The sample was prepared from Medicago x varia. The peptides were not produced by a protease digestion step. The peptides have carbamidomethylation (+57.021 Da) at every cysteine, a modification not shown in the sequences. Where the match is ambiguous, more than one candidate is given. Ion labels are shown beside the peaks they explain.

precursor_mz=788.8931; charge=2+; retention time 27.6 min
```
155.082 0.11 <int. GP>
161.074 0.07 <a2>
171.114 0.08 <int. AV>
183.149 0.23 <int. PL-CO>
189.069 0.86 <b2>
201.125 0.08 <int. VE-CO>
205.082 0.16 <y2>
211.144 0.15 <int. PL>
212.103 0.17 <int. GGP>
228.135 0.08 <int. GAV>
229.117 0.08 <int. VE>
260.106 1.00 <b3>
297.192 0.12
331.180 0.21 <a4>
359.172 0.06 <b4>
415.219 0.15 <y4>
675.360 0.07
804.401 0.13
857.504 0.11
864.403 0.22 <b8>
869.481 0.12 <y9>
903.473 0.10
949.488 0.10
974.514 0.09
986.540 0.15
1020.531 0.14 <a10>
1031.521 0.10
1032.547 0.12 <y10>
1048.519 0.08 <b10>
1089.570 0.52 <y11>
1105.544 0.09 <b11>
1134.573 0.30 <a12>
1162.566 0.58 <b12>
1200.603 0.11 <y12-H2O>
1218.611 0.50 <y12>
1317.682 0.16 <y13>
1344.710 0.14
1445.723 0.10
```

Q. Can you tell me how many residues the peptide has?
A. Number of residues: 16.

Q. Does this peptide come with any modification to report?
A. No.

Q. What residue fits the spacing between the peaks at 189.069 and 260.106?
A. The residue matching the gap of 71.037 is alanine (A), residue mass 71.037.

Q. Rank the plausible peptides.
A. MGAVEGYRIAGGPLGE (confidence 99%)

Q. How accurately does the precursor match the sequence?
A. The mass error is +0.1 ppm, as the calculated m/z is 788.8930.

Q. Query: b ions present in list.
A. b2, b3, b4, b8, b10, b11 and b12.